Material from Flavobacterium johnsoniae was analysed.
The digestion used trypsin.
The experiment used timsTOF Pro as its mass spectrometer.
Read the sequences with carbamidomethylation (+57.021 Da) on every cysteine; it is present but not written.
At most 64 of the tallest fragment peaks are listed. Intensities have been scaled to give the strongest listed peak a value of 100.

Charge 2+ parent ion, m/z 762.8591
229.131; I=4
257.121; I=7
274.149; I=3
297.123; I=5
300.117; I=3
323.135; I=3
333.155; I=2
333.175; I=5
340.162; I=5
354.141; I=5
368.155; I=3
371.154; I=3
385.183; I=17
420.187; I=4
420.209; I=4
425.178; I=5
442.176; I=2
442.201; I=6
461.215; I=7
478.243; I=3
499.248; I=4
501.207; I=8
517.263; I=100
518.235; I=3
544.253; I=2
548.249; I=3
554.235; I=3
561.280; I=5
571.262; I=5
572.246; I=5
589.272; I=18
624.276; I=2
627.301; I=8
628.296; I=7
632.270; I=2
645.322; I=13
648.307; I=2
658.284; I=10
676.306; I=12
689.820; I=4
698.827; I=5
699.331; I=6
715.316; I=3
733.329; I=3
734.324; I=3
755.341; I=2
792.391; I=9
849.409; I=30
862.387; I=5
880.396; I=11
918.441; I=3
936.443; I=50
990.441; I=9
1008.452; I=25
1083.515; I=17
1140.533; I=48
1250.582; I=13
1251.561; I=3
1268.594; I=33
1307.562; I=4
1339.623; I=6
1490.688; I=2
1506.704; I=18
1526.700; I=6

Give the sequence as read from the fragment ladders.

The precursor has m/z 762.8591 and charge 2+, which gives a neutral mass of 1523.704 Da.

y ladder as read from the C-terminus, with water plus a proton (19.018) as the base:
y? 333.175: +314.157 = a gap that may be K + W, or Q + W (this step gives no order)
y? 420.209: +87.034 = S
y? 517.263: +97.054 = P
y? 645.322: +128.059 = Q
y? 792.391: +147.069 = F
y? 849.409: +57.018 = G
y? 936.443: +87.034 = S
y? 1083.515: +147.072 = F
y? 1140.533: +57.018 = G
y? 1268.594: +128.061 = Q
y? 1339.623: +71.029 = A
Spacing between the final y ion and MH+: 185.09 = a gap that may be A + N, or G + Q (this step gives no order)

The b ladder begins at 1.007 (a proton) and is read from the N-terminus:
b? 257.121: +256.114 = possibly Q + Q
b? 385.183: +128.062 = Q
b? 442.201: +57.018 = G
b? 589.272: +147.071 = F
b? 676.306: +87.034 = S
b? 733.329: +57.023 = G
b? 880.396: +147.067 = F
b? 1008.452: +128.056 = Q
b? 1307.562: +299.110 = residues left unassigned
(MH+ - H2O) less the final b ion: 199.14 = a gap that may be A + K (this step gives no order)

Between the cleavages of b 1307.562 and y 333.175, by the precursor mass: 115.02 = D

Putting the steps together: (185.09 Da)AQGFSGFQPSD(199.14 Da). This is not a full sequence.

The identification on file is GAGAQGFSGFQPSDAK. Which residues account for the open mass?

GAG weighs 185.080, for the gap of 185.09.
AK weighs 199.132, for the gap of 199.14.
Its calculated mass is 1523.700 Da, and the precursor gives 1523.704.

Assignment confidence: confident
Peak annotations: {"229.131": "a4", "257.121": "b4", "300.117": "internal PSD", "333.155": "internal QGF", "333.175": "y3", "368.155": "b5-NH3", "371.154": "internal PSDA", "385.183": "b5", "420.187": "internal QGFS", "420.209": "y4", "425.178": "b6-NH3", "442.201": "b6", "499.248": "y5-H2O", "517.263": "y5", "561.280": "a7", "571.262": "b7-H2O", "572.246": "b7-NH3", "589.272": "b7", "628.296": "y6-NH3", "645.322": "y6", "648.307": "a8", "676.306": "b8", "689.820": "y14-H2O 2+", "698.827": "y14 2+", "699.331": "y14 2+ M+1", "715.316": "b9-H2O", "733.329": "b9", "792.391": "y7", "849.409": "y8", "862.387": "b10-H2O", "880.396": "b10", "918.441": "y9-H2O", "936.443": "y9", "990.441": "b11-H2O", "1008.452": "b11", "1083.515": "y10", "1140.533": "y11", "1250.582": "y12-H2O", "1251.561": "y12-NH3", "1268.594": "y12", "1307.562": "b14", "1339.623": "y13"}